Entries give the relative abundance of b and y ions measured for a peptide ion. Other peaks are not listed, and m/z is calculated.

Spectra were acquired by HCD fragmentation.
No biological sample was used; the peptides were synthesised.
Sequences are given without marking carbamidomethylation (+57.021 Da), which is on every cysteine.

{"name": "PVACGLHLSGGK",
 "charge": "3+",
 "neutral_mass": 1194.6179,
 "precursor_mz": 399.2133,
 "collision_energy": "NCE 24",
 "peak_list": [[147.113, 5.0, "y1"], [197.128, 16.6, "b2"], [204.134, 2.8, "y2"], [261.156, 3.6, "y3"], [268.166, 3.2, "b3"], [299.669, 11.3, "y6++"], [348.188, 15.0, "y4"], [356.211, 0.8, "y7++"], [368.184, 14.6, "b7++"], [384.722, 5.1, "y8++"], [424.726, 2.9, "b8++"], [428.196, 0.8, "b4"], [461.272, 17.2, "y5"], [464.737, 33.4, "y9++"], [468.242, 1.8, "b9++"], [485.218, 3.4, "b5"], [496.753, 1.6, "b10++"], [500.256, 100.0, "y10++"], [525.263, 4.7, "b11++"], [549.790, 41.4, "y11++"], [598.331, 14.4, "y6"], [711.415, 2.0, "y7"], [735.361, 2.2, "b7"], [768.436, 18.9, "y8"], [928.467, 7.2, "y9"], [999.504, 1.8, "y10"]]}

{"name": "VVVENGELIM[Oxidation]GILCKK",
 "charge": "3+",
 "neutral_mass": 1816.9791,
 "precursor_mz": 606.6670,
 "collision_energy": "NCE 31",
 "peak_list": [[147.113, 12.7, "y1"], [199.144, 66.8, "b2"], [275.208, 7.2, "y2"], [298.213, 6.5, "b3"], [433.235, 6.3, "y7++"], [435.238, 15.8, "y3"], [489.777, 3.6, "y8++"], [548.323, 19.9, "y4"], [610.841, 2.0, "y10++"], [639.351, 13.2, "y11++"], [696.373, 50.6, "y12++"], [718.428, 25.5, "y6"], [760.894, 42.5, "y13++"], [810.428, 100.0, "y14++"], [836.444, 2.5, "b15++"], [859.963, 16.6, "y15++"], [865.463, 34.7, "y7"], [978.547, 21.8, "y8"], [1091.632, 18.4, "y9"], [1277.696, 7.1, "y11"], [1391.739, 3.0, "y12"]]}

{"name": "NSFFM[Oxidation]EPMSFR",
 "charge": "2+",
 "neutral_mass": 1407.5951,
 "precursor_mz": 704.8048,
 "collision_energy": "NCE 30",
 "peak_list": [[175.119, 8.7, "y1"], [202.082, 26.3, "b2"], [319.160, 0.7, "y5++"], [322.187, 6.9, "y2"], [349.151, 42.4, "b3"], [409.219, 11.2, "y3"], [457.199, 5.4, "y7++"], [496.219, 4.1, "b4"], [530.733, 15.4, "y8++"], [540.260, 4.9, "y4"], [604.267, 8.1, "y9++"], [637.313, 100.0, "y5"], [643.254, 2.6, "b5"], [647.783, 1.1, "y10++"], [766.355, 55.0, "y6"], [913.391, 65.1, "y7"], [1060.459, 70.3, "y8"], [1207.527, 18.8, "y9"]]}

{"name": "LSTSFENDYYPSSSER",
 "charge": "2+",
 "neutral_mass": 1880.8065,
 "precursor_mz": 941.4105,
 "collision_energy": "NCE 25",
 "peak_list": [[175.119, 2.5, "y1"], [201.123, 2.6, "b2"], [304.162, 2.1, "y2"], [391.194, 4.1, "y3"], [478.226, 4.2, "y4"], [536.271, 2.1, "b5"], [565.258, 4.0, "y5"], [662.310, 100.0, "y6"], [665.314, 2.5, "b6"], [779.357, 2.2, "b7"], [825.374, 31.6, "y7"], [841.352, 5.0, "y14++"], [884.868, 2.2, "y15++"], [894.384, 4.6, "b8"], [988.437, 17.8, "y8"], [1057.447, 2.7, "b9"], [1103.464, 11.7, "y9"], [1217.507, 22.1, "y10"], [1220.511, 5.7, "b10"], [1346.550, 21.0, "y11"], [1493.618, 9.0, "y12"], [1580.650, 4.4, "y13"]]}

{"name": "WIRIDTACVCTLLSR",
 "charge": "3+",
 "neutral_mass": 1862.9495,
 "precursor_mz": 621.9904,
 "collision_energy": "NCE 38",
 "peak_list": [[175.119, 21.2, "y1"], [262.151, 17.6, "y2"], [300.171, 2.5, "b2"], [342.695, 1.6, "b5++"], [375.235, 29.1, "y3"], [393.219, 3.6, "b6++"], [428.737, 2.3, "b7++"], [456.272, 4.8, "b3"], [488.319, 31.6, "y4"], [508.753, 1.4, "b8++"], [569.356, 2.5, "b4"], [589.367, 55.2, "y5"], [684.383, 27.0, "b5"], [749.397, 100.0, "y6"], [782.900, 4.7, "y13++"], [785.430, 21.2, "b6"], [839.442, 8.8, "y14++"], [845.426, 1.1, "b14++"], [848.466, 34.5, "y7"], [856.468, 43.2, "b7"], [1008.497, 15.4, "y8"], [1016.498, 29.6, "b8"], [1079.534, 1.5, "y9"], [1115.567, 6.3, "b9"], [1180.581, 1.1, "y10"]]}

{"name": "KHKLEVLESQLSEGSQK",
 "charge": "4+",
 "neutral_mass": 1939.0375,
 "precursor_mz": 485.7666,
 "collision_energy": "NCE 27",
 "peak_list": [[147.113, 6.1, "y1"], [266.161, 3.6, "b2"], [274.637, 0.6, "y5++"], [275.171, 2.9, "y2"], [318.153, 8.7, "y6++"], [318.695, 0.9, "b5++"], [326.531, 0.6, "b8+++"], [355.541, 1.6, "b9+++"], [362.203, 4.2, "y3"], [368.229, 3.3, "b6++"], [374.695, 4.4, "y7++"], [398.228, 1.0, "b10+++"], [419.225, 40.0, "y4"], [424.771, 8.6, "b7++"], [435.922, 0.5, "b11+++"], [464.933, 6.0, "b12+++"], [482.241, 3.7, "y9++"], [489.293, 33.3, "b8++"], [507.340, 1.0, "b4"], [532.809, 41.5, "b9++"], [548.267, 40.7, "y5"], [555.965, 4.3, "b15+++"], [596.838, 94.6, "b10++"], [598.651, 1.5, "b16+++"], [635.299, 100.0, "y6"], [653.380, 18.6, "b11++"], [696.896, 3.7, "b12++"], [735.451, 2.7, "b6"], [748.384, 23.5, "y7"], [848.535, 3.1, "b7"], [977.578, 2.4, "b8"], [1192.668, 1.2, "b10"]]}

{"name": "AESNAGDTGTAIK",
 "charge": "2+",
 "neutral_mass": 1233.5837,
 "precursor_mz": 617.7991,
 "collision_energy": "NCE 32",
 "peak_list": [[147.113, 22.3, "y1"], [201.087, 69.0, "b2"], [260.197, 11.7, "y2"], [288.119, 11.0, "b3"], [331.234, 10.0, "y3"], [402.162, 8.4, "b4"], [432.282, 5.1, "y4"], [473.199, 12.7, "b5"], [489.303, 16.6, "y5"], [517.759, 3.7, "y11++"], [590.351, 40.4, "y6"], [705.378, 19.0, "y7"], [762.399, 100.0, "y8"], [833.436, 56.2, "y9"], [947.479, 24.8, "y10"], [1034.511, 56.9, "y11"]]}

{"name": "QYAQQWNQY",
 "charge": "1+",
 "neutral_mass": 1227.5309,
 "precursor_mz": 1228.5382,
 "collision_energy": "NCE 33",
 "peak_list": [[292.129, 61.5, "b2"], [310.140, 23.1, "y2"], [363.166, 100.0, "b3"], [424.183, 18.1, "y3"], [491.225, 72.1, "b4"], [610.262, 16.2, "y4"], [619.283, 30.6, "b5"], [805.363, 16.7, "b6"], [919.406, 14.9, "b7"], [1047.464, 10.8, "b8"]]}

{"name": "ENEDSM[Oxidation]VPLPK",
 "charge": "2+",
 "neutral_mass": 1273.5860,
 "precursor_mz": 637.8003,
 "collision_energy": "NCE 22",
 "peak_list": [[147.113, 6.4, "y1"], [244.093, 13.3, "b2"], [244.166, 89.3, "y2"], [357.250, 8.6, "y3"], [373.135, 7.4, "b3"], [394.223, 1.6, "y7++"], [454.302, 100.0, "y4"], [488.162, 3.3, "b4"], [516.258, 4.9, "y9++"], [553.371, 21.8, "y5"], [573.279, 7.3, "y10++"], [700.406, 14.5, "y6"], [722.230, 1.4, "b6"], [787.438, 32.4, "y7"], [821.298, 11.4, "b7"], [902.465, 35.8, "y8"], [918.351, 1.0, "b8"], [1031.508, 30.2, "y9"]]}

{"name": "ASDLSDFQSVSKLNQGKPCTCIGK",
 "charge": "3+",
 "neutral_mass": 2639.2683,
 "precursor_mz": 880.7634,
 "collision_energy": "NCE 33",
 "peak_list": [[147.113, 15.9, "y1"], [159.076, 18.8, "b2"], [159.113, 5.6, "y3++"], [204.134, 19.5, "y2"], [274.103, 93.0, "b3"], [317.218, 6.8, "y3"], [387.187, 15.1, "b4"], [418.194, 9.5, "y7++"], [474.219, 12.5, "b5"], [477.249, 8.0, "y4"], [578.297, 7.1, "y5"], [589.246, 9.7, "b6"], [631.803, 6.1, "y11++"], [738.327, 5.5, "y6"], [795.908, 18.6, "y14++"], [835.380, 100.0, "y7"], [845.442, 11.4, "y15++"], [864.373, 8.3, "b8"], [888.958, 29.0, "y16++"], [952.988, 16.1, "y17++"], [1020.497, 18.9, "y9"], [1026.522, 18.9, "y18++"], [1084.035, 14.4, "y19++"], [1127.551, 35.3, "y20++"], [1148.555, 9.0, "y10"], [1262.598, 28.4, "y11"], [1375.682, 9.2, "y12"], [1590.809, 11.1, "y14"]]}

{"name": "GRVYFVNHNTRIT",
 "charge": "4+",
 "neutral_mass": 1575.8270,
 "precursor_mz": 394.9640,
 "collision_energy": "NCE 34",
 "peak_list": [[120.066, 27.0, "y1"], [214.130, 100.0, "b2"], [313.198, 79.4, "b3"], [371.204, 61.4, "y6++"], [389.251, 6.6, "y3"], [418.724, 3.9, "b7++"], [428.225, 51.9, "y7++"], [476.262, 72.9, "b4"], [477.759, 24.9, "y8++"], [490.298, 25.5, "y4"], [551.294, 15.5, "y9++"], [604.341, 90.0, "y5"], [623.330, 18.6, "b5"], [741.400, 32.1, "y6"], [855.443, 27.3, "y7"]]}

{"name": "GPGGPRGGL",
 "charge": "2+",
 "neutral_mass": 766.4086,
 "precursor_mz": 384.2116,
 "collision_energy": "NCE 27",
 "peak_list": [[132.102, 1.7, "y1"], [155.081, 16.0, "b2"], [189.123, 0.7, "y2"], [212.103, 5.1, "b3"], [246.145, 0.2, "y3"], [250.153, 1.1, "y5++"], [261.643, 0.3, "b6++"], [269.124, 4.2, "b4"], [278.664, 0.8, "y6++"], [290.154, 0.4, "b7++"], [307.174, 0.7, "y7++"], [318.664, 1.3, "b8++"], [355.701, 40.0, "y8++"], [366.177, 0.2, "b5"], [402.246, 0.5, "y4"], [499.299, 16.4, "y5"], [522.278, 0.7, "b6"], [556.320, 16.2, "y6"], [579.300, 0.8, "b7"], [613.342, 100.0, "y7"], [636.321, 1.8, "b8"], [710.394, 0.9, "y8"]]}